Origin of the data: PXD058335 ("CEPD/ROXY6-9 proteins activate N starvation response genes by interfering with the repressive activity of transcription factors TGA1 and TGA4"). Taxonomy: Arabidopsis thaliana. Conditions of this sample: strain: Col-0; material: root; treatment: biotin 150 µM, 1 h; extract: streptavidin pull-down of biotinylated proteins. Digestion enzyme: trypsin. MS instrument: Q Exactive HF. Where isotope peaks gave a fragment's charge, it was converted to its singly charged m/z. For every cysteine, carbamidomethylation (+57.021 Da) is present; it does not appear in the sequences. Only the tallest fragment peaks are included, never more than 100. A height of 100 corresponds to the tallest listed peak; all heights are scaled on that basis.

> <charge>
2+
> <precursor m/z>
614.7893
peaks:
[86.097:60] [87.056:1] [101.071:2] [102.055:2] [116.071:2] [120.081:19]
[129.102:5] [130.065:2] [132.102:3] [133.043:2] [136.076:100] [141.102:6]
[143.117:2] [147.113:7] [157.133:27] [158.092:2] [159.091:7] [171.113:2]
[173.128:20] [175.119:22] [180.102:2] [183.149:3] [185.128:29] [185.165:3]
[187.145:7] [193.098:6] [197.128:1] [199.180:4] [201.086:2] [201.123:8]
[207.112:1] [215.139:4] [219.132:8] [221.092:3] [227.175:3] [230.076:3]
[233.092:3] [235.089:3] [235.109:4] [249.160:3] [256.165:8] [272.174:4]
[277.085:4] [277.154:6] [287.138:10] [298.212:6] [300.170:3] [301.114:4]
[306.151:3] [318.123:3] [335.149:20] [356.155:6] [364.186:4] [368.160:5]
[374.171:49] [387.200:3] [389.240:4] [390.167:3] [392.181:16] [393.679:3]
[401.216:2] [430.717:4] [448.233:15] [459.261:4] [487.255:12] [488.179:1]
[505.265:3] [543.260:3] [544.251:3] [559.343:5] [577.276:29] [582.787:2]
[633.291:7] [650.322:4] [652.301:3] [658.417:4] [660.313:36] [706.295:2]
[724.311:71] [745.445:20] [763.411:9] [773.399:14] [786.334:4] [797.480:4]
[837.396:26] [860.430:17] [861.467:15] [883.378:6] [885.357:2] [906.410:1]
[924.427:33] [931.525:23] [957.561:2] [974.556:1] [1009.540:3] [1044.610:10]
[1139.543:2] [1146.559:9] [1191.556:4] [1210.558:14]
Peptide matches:
  [+27.9949]-LYSIM[+15.9949]EICR: 90%
Modified residues: formylation on the N-terminus and oxidation on M5 | Monoisotopic mass: 1227.5628 Da | Precursor mass error: +1.0 ppm | Matched intensity: 61% | Bonds covered: 8 of 8 | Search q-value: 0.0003 | Order not fixed by the main ion series: none
Interpreted peaks:
- immonium L/I, 86.097
- immonium E, 102.055
- immonium C(cam), 133.043
- immonium Y, 136.076
- y1-NH3, 158.092
- internal SI-CO, 173.128
- y1, 175.119
- internal SI, 201.123
- internal M[+15.9949]E, 277.085
- a2, 277.154
- b2-H2O, 287.138
- y2-NH3, 318.123
- y2, 335.149
- a3, 364.186
- b3-H2O, 374.171
- internal IM[+15.9949]E, 390.167
- b3, 392.181
- y3, 448.233
- b4-H2O, 487.255
- b4, 505.265
- y8^2, 544.251
- y4, 577.276
- prec-CH4SO^2, 582.787
- b5, 652.301
- y5-CH4SO, 660.313
- y5-H2O, 706.295
- y5, 724.311
- y6-CH4SO, 773.399
- y6, 837.396
- y7-CH4SO, 860.430
- y7-H2O, 906.410
- y7, 924.427